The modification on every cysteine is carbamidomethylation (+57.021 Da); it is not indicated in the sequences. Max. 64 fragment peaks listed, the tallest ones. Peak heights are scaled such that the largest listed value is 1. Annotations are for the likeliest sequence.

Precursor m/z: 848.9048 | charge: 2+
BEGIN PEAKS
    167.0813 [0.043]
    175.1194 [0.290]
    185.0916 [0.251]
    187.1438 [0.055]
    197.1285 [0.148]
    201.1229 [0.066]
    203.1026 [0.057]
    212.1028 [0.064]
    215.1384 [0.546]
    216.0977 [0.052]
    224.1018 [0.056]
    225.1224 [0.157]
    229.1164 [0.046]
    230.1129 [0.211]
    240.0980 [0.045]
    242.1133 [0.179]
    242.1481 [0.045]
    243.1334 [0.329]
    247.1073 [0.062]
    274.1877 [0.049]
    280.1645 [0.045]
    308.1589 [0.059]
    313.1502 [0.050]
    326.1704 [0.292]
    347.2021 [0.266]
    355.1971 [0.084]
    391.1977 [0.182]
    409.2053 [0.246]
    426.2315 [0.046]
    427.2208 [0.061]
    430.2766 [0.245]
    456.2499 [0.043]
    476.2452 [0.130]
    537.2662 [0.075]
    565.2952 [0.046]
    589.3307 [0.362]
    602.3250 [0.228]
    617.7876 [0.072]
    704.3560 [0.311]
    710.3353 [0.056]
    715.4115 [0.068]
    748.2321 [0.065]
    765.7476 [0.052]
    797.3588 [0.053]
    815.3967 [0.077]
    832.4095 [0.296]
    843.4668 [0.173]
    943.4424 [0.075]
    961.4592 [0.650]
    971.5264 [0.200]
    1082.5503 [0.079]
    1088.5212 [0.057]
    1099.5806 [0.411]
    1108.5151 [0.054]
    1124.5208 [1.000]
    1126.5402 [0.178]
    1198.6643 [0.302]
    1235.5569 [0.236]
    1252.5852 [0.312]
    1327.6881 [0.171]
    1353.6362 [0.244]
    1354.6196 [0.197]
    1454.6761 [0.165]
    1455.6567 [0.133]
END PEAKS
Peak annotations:
175.1194  y1
347.2021  y3
476.2452  y4
589.3307  y5
704.3560  y6
832.4095  y7
961.4592  y8
1124.5208  y9
1252.5852  y10
1353.6362  y11
1454.6761  y12
243.1334  b2
815.3967  y7-NH3
943.4424  y8-H2O
1235.5569  y10-NH3
617.7876  y10-H2O^2
225.1224  b2-H2O
326.1704  b3-H2O
427.2208  b4-H2O
215.1384  a2
185.0916  int TT-H2O
201.1229  int DL-CO
203.1026  int TT
212.1028  int TQ-H2O
229.1164  int DL
230.1129  int TQ
Proposed peptides:
* ELTTQYEQDLETAR (almost certain)
Chemical formula: C71H113N19O29
Theoretical neutral mass: 1695.7952 Da
Intensity explained: 60%
Observed mass: 1695.795 Da
Order not fixed by the main ion series: E1-L2, T12-A13

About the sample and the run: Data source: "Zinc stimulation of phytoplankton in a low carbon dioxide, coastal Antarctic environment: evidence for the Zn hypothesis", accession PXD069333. Sample details: organism: marine phytoplankton community (marine metagenome); material: seawater particulate biomass on GFF filter; setting: coastal Antarctic surface ocean, shipboard incubation; treatment: unamended control. Digestion enzyme: trypsin. Measurements were performed with Orbitrap Fusion as the instrument.